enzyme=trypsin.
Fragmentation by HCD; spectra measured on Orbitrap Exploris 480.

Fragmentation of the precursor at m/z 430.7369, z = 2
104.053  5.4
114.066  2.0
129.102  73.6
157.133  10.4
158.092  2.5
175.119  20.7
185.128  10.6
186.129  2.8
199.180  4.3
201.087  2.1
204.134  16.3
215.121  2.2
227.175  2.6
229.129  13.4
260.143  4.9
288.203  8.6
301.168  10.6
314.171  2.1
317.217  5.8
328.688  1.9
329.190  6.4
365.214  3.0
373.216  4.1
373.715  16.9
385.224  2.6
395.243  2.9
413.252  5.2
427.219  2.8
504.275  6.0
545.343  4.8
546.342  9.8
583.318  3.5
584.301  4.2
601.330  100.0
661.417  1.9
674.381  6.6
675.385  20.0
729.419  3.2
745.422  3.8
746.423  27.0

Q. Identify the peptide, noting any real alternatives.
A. MKPSEIR
Estimated confidence: 99%

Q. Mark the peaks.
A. 104.053 Imm-M, 158.092 y1-NH3, 175.119 y1, 260.143 b2, 288.203 y2, 301.168 y5²⁺, 365.214 y6²⁺, 427.219 int PSEI, 504.275 y4, 583.318 y5-H2O, 584.301 y5-NH3, 601.330 y5, 729.419 y6

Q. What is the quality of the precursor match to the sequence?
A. From the calculated m/z, 430.7366, an error of +0.8 ppm follows.

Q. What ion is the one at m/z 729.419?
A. That peak, m/z 729.419, is y6: the last 6 residues (KPSEIR), charge 1+.

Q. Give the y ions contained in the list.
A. y1, y2, y4, y5 and y6.